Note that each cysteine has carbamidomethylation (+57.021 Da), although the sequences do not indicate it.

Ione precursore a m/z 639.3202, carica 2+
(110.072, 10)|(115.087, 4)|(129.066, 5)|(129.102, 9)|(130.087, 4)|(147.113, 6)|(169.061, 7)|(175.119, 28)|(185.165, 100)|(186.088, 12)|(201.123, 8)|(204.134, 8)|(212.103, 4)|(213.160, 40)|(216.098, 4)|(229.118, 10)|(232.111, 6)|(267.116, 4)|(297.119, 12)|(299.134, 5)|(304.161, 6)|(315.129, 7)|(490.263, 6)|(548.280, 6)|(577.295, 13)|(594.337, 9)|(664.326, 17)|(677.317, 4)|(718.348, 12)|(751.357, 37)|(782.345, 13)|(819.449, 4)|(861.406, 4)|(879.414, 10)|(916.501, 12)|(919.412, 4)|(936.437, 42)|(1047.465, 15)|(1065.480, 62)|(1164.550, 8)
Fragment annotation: y1 175.119, y2 304.161, y4 490.263, y5 577.295, y6 664.326, y7 751.357, y8 879.414, y9 936.437, y10 1065.480, y11 1164.550, b2 213.160, y8-H2O 861.406, y9-NH3 919.412, y10-H2O 1047.465, a2 185.165, GQ internal 186.088, VE-CO internal 201.123, QS internal 216.098, VE internal 229.118, EGQ-H2O internal 297.119, EGQ internal 315.129
Assignment: IVEGQSSSSVER (very high, 99%)
Mass error: -0.0 ppm; Explained intensity: 77%; Bond coverage: 10 of 11

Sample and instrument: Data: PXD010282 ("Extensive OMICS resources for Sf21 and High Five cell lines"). Species listed for the study: Spodoptera frugiperda and Trichoplusia ni. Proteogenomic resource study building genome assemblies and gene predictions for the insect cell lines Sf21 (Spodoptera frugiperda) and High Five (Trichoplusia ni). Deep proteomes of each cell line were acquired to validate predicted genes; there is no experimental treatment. Conditions of this sample: strain: Sf21; material: cells; extract: tryptic peptides, high pH reversed-phase prefractionated; method: MaxQuant Andromeda peak list, HCD FTMS. The proteins were cleaved with trypsin. Multiply charged fragments may be listed at their singly charged m/z, since the data were charge-deconvoluted.